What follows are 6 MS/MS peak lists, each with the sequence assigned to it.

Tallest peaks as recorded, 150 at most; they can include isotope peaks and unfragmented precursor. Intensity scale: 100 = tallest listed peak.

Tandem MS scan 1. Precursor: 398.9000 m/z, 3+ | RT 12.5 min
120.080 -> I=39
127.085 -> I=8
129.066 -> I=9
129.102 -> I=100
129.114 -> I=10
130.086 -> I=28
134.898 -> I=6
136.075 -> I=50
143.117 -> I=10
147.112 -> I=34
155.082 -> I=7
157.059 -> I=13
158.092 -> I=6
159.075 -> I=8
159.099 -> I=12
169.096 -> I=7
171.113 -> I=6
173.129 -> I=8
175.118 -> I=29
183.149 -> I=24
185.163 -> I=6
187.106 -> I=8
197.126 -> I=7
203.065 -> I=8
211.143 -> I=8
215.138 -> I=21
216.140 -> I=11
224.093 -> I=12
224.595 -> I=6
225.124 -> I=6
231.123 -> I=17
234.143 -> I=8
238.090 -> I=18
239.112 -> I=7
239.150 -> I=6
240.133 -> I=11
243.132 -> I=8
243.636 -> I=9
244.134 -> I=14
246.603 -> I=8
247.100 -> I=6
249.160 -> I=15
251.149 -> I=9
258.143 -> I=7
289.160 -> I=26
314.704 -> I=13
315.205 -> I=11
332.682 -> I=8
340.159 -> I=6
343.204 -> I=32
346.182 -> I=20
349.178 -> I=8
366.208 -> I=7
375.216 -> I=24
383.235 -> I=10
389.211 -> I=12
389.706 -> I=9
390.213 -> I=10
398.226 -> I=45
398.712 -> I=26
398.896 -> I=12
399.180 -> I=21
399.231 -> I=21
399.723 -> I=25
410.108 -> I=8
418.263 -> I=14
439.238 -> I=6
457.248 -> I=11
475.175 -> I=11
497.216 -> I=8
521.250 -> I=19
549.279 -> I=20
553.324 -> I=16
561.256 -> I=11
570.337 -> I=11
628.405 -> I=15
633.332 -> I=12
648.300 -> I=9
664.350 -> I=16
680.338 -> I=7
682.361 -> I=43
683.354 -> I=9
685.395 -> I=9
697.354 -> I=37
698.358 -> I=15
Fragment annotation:
ion	m/z
y1-H2O	129.102
y1	147.112
y1-NH3	130.086
b5-H2O	549.279
y6	628.405
y4	418.263
y6^2	314.704
prec^3	398.896
b7^2	389.211
y7^2	383.235
b2	203.065
y2	234.143
Leading candidate: SDVKHPILASK
Estimated probability: 99%
PTMs: none
Formula: C53H91N15O16
Backbone bonds with an ion: 6 of 10

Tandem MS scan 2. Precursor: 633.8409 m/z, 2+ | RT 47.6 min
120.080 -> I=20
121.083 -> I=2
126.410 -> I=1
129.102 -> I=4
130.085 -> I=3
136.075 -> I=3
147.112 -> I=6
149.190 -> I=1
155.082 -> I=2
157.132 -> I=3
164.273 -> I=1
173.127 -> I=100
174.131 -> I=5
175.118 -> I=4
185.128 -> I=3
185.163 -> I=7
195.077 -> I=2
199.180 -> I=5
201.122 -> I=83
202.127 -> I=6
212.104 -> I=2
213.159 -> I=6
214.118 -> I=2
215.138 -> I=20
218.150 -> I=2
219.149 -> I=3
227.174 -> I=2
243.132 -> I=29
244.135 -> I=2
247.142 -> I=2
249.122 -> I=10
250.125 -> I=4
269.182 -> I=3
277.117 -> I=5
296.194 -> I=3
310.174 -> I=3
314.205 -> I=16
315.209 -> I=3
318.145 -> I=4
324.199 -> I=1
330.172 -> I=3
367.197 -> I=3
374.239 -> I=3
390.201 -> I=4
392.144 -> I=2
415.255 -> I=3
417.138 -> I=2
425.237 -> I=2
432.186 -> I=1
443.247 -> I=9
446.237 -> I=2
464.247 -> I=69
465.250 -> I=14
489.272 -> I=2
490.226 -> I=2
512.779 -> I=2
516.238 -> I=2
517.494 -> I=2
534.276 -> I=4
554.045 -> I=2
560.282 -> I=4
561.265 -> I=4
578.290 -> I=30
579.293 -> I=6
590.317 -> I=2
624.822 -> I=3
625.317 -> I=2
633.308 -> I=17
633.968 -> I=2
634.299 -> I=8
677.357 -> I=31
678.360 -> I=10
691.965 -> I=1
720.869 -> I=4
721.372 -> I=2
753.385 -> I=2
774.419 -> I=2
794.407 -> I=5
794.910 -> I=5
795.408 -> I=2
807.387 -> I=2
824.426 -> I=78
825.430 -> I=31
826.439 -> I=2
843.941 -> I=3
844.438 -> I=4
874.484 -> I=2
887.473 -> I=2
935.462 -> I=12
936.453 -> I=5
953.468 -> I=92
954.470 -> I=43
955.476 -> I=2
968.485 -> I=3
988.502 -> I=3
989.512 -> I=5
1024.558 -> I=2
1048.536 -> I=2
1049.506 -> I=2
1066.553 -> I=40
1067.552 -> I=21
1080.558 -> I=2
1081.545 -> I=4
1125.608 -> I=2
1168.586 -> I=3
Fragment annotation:
ion	m/z
a2	173.127
y8	953.468
b2	201.122
y7	824.426
y4	464.247
y8 M+1	954.470
y9	1066.553
y6	677.357
y7 M+1	825.430
y5	578.290
int IE	243.132
y9 M+1	1067.552
int IE-CO	215.138
F immonium	120.080
b3	314.205
y4 M+1	465.250
y8-H2O	935.462
int EF-CO	249.122
y6 M+1	678.360
b4	443.247
y5 M+1	579.293
y1	147.112
b2 M+1	202.127
int EF	277.117
a2 M+1	174.131
int LI-CO	199.180
int IEF	390.201
int PGY	318.145
int EF-CO M+1	250.125
y1-H2O	129.102
y5-NH3	561.265
Y immonium	136.075
y3	367.197
y1-NH3	130.085
int FV-CO	219.149
y2	310.174
b3-H2O	296.194
b3 M+1	315.209
a4	415.255
int IEFV	489.272
b4-H2O	425.237
y7 M+2	826.439
F immonium M+1	121.083
int FV	247.142
y9-H2O	1048.536
y8 M+2	955.476
int LI	227.174
b5	590.317
int EFVN	490.226
y4-H2O	446.237
int VN	214.118
int NP	212.104
int IE M+1	244.135
int PG	155.082
int NPGY	432.186
Leading candidate: SLIEFVNPGYK
Estimated probability: 99%
PTMs: none
Formula: C60H91N13O17
Backbone bonds with an ion: 9 of 10

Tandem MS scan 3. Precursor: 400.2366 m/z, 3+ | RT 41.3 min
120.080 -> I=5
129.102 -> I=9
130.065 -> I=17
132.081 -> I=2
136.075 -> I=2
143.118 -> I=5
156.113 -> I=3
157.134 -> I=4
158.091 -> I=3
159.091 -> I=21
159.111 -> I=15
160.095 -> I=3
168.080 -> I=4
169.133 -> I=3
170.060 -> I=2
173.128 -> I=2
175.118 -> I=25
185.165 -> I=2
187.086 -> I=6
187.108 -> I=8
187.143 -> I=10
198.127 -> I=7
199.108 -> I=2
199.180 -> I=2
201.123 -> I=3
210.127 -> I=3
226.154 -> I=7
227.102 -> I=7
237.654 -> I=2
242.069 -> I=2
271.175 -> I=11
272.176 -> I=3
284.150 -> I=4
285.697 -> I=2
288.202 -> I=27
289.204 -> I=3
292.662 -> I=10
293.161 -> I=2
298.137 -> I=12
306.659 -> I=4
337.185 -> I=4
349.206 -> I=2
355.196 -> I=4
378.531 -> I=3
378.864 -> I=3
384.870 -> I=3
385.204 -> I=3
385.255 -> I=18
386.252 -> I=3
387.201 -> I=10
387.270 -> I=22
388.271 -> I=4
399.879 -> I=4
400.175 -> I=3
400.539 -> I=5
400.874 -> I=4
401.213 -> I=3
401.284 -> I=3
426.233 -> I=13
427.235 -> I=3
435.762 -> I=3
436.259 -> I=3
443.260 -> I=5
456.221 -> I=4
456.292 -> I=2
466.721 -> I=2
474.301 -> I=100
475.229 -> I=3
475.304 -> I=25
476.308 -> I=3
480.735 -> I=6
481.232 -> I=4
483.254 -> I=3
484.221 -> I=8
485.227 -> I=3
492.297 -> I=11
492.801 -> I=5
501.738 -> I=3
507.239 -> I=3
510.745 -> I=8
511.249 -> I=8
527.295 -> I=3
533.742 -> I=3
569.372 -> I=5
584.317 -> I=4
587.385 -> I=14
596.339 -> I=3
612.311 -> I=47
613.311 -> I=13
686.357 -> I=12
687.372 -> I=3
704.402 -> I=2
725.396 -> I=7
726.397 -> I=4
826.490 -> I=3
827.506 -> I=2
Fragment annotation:
ion	m/z
y4	474.301
b5	612.311
y2	288.202
y1	175.118
y4 M+1	475.304
y3	387.270
W immonium	159.091
int SV-CO	159.111
y5	587.385
b5 M+1	613.311
b4	426.233
int PEA	298.137
y2-NH3	271.175
int WLS	387.201
int SV	187.108
int PEAW	484.221
int PE	227.102
b6	725.396
b2	226.154
y5-H2O	569.372
a5	584.317
b3	355.196
b3-H2O	337.185
b5^2	306.659
b6 M+1	726.397
y3 M+1	388.271
y4 M+2	476.308
y2-NH3 M+1	272.176
y1-NH3	158.091
int LS	201.123
b4 M+1	427.235
int PEAW M+1	485.227
y2 M+1	289.204
y7-H2O	826.490
W immonium M+1	160.095
y4-H2O	456.292
int LS-CO	173.128
y4^2	237.654
int PE-CO	199.108
Leading candidate: KPEAWLSVIR
Estimated probability: 99%
PTMs: none
Formula: C56H91N15O14
Backbone bonds with an ion: 8 of 9

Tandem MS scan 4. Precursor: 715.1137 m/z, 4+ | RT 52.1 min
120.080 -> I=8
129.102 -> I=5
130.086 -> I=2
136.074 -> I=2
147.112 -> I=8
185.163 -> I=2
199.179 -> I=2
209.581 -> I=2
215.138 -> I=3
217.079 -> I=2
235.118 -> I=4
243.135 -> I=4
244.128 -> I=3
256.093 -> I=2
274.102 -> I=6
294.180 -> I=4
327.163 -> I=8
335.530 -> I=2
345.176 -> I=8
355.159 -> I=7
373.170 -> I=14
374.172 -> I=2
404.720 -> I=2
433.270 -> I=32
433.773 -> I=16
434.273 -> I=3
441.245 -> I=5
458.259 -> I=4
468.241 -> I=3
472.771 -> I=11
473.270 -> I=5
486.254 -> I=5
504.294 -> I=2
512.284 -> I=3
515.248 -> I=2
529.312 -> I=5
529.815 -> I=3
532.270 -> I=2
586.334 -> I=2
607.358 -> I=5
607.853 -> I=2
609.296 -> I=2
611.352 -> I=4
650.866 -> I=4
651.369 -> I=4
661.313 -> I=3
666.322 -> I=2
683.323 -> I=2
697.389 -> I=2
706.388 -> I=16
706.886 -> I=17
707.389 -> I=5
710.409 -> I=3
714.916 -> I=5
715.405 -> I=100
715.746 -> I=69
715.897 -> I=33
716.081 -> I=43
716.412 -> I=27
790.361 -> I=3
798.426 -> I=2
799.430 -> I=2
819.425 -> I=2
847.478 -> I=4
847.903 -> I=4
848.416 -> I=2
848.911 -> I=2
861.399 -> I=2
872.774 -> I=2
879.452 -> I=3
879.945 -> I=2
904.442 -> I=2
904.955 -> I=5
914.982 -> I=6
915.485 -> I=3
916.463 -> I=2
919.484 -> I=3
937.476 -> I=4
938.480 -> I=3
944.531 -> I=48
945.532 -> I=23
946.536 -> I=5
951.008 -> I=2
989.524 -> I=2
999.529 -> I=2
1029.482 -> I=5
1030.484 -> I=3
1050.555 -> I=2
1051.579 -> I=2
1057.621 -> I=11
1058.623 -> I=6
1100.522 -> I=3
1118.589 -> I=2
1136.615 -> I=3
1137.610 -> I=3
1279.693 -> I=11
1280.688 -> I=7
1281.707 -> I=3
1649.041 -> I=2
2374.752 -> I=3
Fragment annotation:
ion	m/z
y1	147.112
b17^2	914.982
y9	1029.482
y1-H2O	129.102
b2	243.135
y15^2	847.903
b9	937.476
y9 M+1	1030.484
b17^2 M+1	915.485
y5	661.313
b16^2	879.452
a2	215.138
y10	1100.522
b9 M+1	938.480
y6	790.361
y9^2	515.248
b6	609.296
y7	861.399
y16^2	904.442
y1-NH3	130.086
b10	1050.555
y4	532.270
y12^2	683.323
Leading candidate: LESAHALSQLLSELHQAPAAEEEQQK
Estimated probability: 99%
PTMs: none
Formula: C122H197N35O44
Backbone bonds with an ion: 13 of 25

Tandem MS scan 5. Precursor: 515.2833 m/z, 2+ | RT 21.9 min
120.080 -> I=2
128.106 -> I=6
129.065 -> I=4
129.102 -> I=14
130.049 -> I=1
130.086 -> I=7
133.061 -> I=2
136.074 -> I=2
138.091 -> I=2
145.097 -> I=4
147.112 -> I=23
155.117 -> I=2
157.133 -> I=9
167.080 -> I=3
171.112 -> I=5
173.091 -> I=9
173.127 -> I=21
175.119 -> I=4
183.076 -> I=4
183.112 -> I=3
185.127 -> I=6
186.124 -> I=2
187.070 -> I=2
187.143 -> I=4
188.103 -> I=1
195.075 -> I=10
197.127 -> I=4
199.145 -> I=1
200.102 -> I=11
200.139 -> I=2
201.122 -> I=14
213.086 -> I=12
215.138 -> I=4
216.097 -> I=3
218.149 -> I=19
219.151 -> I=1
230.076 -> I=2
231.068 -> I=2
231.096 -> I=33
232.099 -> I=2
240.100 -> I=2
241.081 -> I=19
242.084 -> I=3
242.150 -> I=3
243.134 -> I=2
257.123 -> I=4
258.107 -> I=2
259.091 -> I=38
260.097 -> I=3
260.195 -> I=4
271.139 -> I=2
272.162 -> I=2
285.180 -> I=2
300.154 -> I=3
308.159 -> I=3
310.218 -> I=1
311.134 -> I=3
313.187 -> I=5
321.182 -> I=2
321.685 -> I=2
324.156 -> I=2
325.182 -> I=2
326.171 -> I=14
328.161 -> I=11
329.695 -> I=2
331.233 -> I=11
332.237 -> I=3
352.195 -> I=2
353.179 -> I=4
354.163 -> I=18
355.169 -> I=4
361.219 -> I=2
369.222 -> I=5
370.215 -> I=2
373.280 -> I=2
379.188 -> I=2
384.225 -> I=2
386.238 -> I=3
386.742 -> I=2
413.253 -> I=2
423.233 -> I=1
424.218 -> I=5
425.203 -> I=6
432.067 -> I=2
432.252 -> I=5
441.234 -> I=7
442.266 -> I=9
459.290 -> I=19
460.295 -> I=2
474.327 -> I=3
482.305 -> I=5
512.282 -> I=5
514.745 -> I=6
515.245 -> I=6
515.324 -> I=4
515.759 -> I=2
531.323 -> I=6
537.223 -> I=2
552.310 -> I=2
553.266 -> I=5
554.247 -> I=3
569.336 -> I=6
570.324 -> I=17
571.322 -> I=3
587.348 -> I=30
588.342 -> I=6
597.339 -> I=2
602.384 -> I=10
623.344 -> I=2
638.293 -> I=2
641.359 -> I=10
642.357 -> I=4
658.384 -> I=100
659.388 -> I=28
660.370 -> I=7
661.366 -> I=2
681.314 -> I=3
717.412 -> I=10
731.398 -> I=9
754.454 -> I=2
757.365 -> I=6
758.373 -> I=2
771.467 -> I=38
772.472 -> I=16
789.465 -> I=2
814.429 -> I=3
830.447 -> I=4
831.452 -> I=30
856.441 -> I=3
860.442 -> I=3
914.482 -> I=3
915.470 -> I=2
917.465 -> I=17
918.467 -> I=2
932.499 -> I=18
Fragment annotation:
ion	m/z
y6	658.384
b2	259.091
y7	771.467
a2	231.096
y5	587.348
y6 M+1	659.388
y1	147.112
b2-H2O	241.081
y4	459.290
y2	218.149
b3-H2O	354.163
y5-NH3	570.324
y7 M+1	772.472
y2-NH3	201.122
y1-H2O	129.102
int AQQ	328.161
int AQ	200.102
y3	331.233
y6-NH3	641.359
int IA-CO	157.133
y4-NH3	442.266
y1-NH3	130.086
b4-H2O	425.203
int IA	185.127
int IAQ	313.187
int EI-CO	215.138
int QQ	257.123
y6-NH3 M+1	642.357
b3-H2O M+1	355.169
y7^2	386.238
y5-NH3 M+1	571.322
b6-H2O	681.314
int QL	242.150
y3 M+1	332.237
b2 M+1	260.097
b2-H2O M+1	242.084
b5-NH3	554.247
y4 M+1	460.295
y2-H2O	200.139
y6^2	329.695
int EI	243.134
a2 M+1	232.099
y6-NH3^2	321.182
y7^2 M+1	386.742
y2 M+1	219.151
Leading candidate: EEIAQQLAK
Estimated probability: 99%
PTMs: none
Formula: C44H76N12O16
Backbone bonds with an ion: 7 of 8

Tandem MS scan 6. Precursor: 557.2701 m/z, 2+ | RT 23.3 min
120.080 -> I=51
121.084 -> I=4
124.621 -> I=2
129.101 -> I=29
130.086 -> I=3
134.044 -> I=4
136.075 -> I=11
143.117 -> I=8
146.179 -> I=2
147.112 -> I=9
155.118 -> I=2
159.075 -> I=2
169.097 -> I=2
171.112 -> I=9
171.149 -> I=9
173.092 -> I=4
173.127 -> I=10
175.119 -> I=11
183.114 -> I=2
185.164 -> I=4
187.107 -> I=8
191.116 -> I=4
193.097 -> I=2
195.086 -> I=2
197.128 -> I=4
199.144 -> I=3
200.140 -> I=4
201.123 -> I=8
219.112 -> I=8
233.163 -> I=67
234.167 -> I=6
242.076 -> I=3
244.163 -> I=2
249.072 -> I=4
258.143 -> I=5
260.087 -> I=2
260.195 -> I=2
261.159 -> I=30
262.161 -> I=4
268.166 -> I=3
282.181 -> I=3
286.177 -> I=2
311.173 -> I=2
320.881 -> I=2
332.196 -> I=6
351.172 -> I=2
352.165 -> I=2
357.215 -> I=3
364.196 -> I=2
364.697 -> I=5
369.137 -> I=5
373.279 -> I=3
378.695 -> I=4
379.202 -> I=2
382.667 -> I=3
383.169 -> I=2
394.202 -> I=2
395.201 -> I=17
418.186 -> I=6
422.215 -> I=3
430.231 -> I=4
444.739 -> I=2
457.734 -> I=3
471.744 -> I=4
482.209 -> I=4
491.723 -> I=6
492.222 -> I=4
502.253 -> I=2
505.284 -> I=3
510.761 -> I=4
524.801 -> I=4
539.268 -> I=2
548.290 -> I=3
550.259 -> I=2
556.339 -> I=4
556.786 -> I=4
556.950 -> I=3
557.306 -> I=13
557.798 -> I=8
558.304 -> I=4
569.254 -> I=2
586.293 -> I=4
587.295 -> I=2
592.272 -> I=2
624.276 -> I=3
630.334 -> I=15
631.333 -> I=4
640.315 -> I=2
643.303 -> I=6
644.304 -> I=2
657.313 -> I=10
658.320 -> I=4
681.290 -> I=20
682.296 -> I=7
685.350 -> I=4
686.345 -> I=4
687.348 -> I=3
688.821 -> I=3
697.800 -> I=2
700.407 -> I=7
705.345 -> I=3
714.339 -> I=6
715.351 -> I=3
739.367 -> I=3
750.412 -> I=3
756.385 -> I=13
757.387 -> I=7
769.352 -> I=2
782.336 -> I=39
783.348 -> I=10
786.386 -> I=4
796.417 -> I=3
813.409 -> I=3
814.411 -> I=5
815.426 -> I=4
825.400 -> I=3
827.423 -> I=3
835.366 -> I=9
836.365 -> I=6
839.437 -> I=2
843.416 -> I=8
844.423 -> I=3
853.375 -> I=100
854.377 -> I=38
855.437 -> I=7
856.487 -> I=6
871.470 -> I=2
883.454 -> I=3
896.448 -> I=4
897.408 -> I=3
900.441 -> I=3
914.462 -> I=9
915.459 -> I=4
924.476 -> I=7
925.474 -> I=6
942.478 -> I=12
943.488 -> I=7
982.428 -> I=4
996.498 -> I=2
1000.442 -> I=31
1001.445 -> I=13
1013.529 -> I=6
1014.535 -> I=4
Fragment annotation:
ion	m/z
y8	853.375
a2	233.163
F immonium	120.080
y7	782.336
y8 M+1	854.377
y9	1000.442
b2	261.159
y6	681.290
y3	395.201
y9 M+1	1001.445
Y immonium	136.075
y1	175.119
y8-H2O	835.366
int FA	219.112
y6 M+1	682.296
y8-H2O^2	418.186
y9-H2O^2	491.723
a2 M+1	234.167
y8-H2O M+1	836.365
b3	332.196
b6-H2O	586.293
int FA-CO	191.116
b2 M+1	262.161
int AT	173.092
F immonium M+1	121.084
y9-H2O^2 M+1	492.222
y9-H2O	982.428
y5	624.276
y7-H2O^2	382.667
y7-H2O^2 M+1	383.169
b6-H2O M+1	587.295
int TG	159.075
Leading candidate: IFATGNDGYR
Estimated probability: 99%
PTMs: none
Formula: C49H72N14O16
Backbone bonds with an ion: 7 of 9

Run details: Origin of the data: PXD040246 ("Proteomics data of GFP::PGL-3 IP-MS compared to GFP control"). Sampled organism(s): Caenorhabditis elegans. Recorded for this sample: material: embryos; treatment: heat stress (26 °C); extract: GFP-Trap immunoprecipitation. Proteins were cut into peptides with trypsin. Recorded with HCD fragmentation (instrument: Orbitrap Exploris 480).